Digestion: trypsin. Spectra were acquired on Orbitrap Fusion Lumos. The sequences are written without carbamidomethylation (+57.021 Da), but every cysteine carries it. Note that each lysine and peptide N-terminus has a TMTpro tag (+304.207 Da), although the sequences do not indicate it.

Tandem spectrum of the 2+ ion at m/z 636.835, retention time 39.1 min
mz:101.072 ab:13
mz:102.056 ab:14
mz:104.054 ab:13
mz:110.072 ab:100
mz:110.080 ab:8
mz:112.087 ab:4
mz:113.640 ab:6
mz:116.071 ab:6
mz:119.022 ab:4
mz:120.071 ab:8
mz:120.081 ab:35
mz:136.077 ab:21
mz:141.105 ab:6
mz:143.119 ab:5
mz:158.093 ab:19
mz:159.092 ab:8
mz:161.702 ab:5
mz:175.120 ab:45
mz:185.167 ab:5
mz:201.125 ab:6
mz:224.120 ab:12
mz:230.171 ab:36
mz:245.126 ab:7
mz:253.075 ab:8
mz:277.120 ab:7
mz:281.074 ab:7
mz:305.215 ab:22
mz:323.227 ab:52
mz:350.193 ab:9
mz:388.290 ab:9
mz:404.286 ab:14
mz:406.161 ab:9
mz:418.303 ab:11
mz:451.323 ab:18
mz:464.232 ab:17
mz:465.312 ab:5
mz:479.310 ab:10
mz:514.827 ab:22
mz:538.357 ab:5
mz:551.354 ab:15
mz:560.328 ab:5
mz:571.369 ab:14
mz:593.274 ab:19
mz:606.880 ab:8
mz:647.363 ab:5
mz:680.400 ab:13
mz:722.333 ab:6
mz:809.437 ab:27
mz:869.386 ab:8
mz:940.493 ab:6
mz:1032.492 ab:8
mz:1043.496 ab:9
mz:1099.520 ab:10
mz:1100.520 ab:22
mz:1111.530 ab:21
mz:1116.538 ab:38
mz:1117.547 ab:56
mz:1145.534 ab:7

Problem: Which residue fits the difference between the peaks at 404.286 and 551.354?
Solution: The residue mass of phenylalanine (F) is 147.068, which matches the gap of 147.068.

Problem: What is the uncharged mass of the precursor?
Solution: Computed: 1271.655 Da. Method: (m/z − 1.00728) × 2.

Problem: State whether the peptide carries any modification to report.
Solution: No, nothing to report.

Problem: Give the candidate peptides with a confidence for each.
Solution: VFEEMASR
P(correct): 99%

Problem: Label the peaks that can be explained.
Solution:
Imm-E	102.056
Imm-M	104.054
Imm-R-NH3	112.087
Imm-F	120.081
y1-NH3	158.093
y1	175.120
y2-NH3	245.126
intact tag	305.215
b1	404.286
int(FEE)	406.161
y4	464.232
b2	551.354
y5	593.274
b3	680.400
b4	809.437
y7	869.386
b5	940.493